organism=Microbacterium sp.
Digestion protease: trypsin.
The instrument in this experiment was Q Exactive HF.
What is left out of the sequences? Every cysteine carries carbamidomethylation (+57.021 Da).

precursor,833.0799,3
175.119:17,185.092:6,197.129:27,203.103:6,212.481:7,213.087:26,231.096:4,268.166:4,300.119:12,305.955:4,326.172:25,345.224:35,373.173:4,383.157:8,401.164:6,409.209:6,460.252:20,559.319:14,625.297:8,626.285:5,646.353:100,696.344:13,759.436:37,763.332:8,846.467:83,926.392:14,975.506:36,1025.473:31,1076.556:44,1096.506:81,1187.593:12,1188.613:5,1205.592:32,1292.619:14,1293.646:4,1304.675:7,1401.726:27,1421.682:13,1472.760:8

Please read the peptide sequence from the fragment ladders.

Given a precursor m/z of 833.0799 and a charge of 3+, the neutral mass equals 2496.218 Da.

In the y series, reading runs from the C-terminus and begins at water plus a proton (19.018):
y1 175.119: +156.101 = R
y3 345.224: +170.105 = a gap consistent with A + V, or G + L/I
y4 460.252: +115.028 = D
y5 559.319: +99.067 = V
y6 646.353: +87.034 = S
y7 759.436: +113.083 = L/I
y8 846.467: +87.031 = S
y9 975.506: +129.039 = E
y10 1076.556: +101.050 = T
y11 1205.592: +129.036 = E
y12 1304.675: +99.083 = V
y13 1401.726: +97.051 = P
y14 1472.760: +71.034 = A
Step from the last y ion to MH+: 1024.47 = an unassigned stretch

b series, read from the N-terminus, starting from a proton (1.007):
b2 213.087: +212.080 = a gap consistent with D + P
b3 300.119: +87.032 = S
b4 401.164: +101.045 = T
b6 626.285: +225.121 = a gap consistent with P + Q
b7 763.332: +137.047 = H
b8 926.392: +163.060 = Y
b9 1025.473: +99.081 = V
b10 1096.506: +71.033 = A
b12 1292.619: +196.113 = a gap consistent with P + V

These singly charged ions give only part of the sequence: [212.080]ST[225.121]HYVAPVETESLSVD[170.105]R. L is written for L/I.

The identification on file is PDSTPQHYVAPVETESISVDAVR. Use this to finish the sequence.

PD weighs 212.080, for the gap of 212.080.
PQ weighs 225.111, for the gap of 225.121.
AV weighs 170.106, for the gap of 170.105.
The whole peptide comes to 2496.213 Da, against 2496.218 measured.

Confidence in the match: very high
Peak identities: 175.119: y1 | 185.092: a2 | 197.129: internal PV | 203.103: internal ET-CO | 213.087: b2 | 231.096: internal ET | 268.166: internal VAP | 300.119: b3 | 326.172: internal PVE | 345.224: y3 | 373.173: b7-H2O²⁺ | 383.157: b4-H2O | 401.164: b4 | 460.252: y4 | 559.319: y5 | 626.285: b6 | 646.353: y6 | 696.344: internal PQHYVA | 759.436: y7 | 763.332: b7 | 846.467: y8 | 926.392: b8 | 975.506: y9 | 1025.473: b9 | 1076.556: y10 | 1096.506: b10 | 1187.593: y11-H2O | 1205.592: y11 | 1292.619: b12 | 1304.675: y12 | 1401.726: y13 | 1421.682: b13 | 1472.760: y14